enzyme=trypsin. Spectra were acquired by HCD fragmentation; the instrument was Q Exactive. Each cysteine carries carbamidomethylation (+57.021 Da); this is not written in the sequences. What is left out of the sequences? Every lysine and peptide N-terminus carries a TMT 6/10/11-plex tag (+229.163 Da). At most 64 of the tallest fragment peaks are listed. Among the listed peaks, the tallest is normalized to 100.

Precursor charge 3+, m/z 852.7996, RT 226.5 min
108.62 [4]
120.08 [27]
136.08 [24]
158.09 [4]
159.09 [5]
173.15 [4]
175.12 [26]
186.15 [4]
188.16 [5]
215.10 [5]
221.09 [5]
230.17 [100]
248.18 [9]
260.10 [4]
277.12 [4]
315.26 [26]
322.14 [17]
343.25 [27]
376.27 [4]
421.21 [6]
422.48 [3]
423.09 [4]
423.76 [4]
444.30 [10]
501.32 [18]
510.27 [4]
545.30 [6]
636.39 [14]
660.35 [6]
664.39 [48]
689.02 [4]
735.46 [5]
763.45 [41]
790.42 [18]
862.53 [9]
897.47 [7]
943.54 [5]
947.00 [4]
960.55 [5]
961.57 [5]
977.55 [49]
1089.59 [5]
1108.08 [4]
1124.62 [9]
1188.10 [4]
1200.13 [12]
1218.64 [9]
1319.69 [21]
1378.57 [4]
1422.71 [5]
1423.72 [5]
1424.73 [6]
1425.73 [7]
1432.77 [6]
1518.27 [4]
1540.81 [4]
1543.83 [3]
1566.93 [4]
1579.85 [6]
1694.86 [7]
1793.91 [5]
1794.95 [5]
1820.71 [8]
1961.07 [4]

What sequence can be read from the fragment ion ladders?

The precursor appears at m/z 852.7996 with charge 3+; its neutral mass is 2555.377 Da.

y series, read from the C-terminus, starting from water plus a proton (19.018):
y1 175.12: +156.10 = R
y 960.55: +785.43 = a gap that this step does not resolve
y 1089.59: +129.04 = E
y 1218.64: +129.05 = E
y 1319.69: +101.05 = T
y 1432.77: +113.08 = L/I
y 1579.85: +147.08 = F
y 1694.86: +115.01 = D
Remainder from the last y ion to MH+: 861.52 = a gap that this step does not resolve

Take a proton (1.007) as the start and read the b series from the N-terminus:
b1 343.25: +342.24 = L/I with the terminal +229.16
b2 444.30: +101.05 = T
b3 501.32: +57.02 = G
b4 664.39: +163.07 = Y
b5 763.45: +99.06 = V
b6 862.53: +99.08 = V
b7 977.55: +115.02 = D
b8 1124.62: +147.07 = F

Putting the steps together: LTGYVVDFLTEE[785.43 Da]R. This is not a full sequence. L is written for L/I.

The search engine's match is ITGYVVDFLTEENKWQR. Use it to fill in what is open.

785.43 = NK[+229.1629]WQ (calculated 785.439)
Its calculated mass is 2555.379 Da, and the precursor gives 2555.377.

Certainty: 99%
Ion assignments: 120.08 is imm(F), 136.08 is imm(Y), 158.09 is y(1)-NH3, 159.09 is imm(W), 175.12 is y(1), 215.10 is internal-VD, 221.09 is internal-GY, 230.17 is intact tag, 315.26 is a(1), 322.14 is internal-TGY, 343.25 is b(1), 421.21 is internal-TGYV, 423.76 is y(4)^2, 444.30 is b(2), 501.32 is b(3), 545.30 is y(6)^2, 636.39 is a(4), 660.35 is y(8)^2, 664.39 is b(4), 735.46 is a(5), 763.45 is b(5), 790.42 is y(10)^2, 862.53 is b(6), 897.47 is y(12)^2, 943.54 is y(5)-NH3, 947.00 is y(13)^2, 960.55 is y(5), 961.57 is y(5) M+1, 977.55 is b(7), 1089.59 is y(6), 1124.62 is b(8), 1218.64 is y(7), 1319.69 is y(8), 1432.77 is y(9), 1579.85 is y(10), 1694.86 is y(11)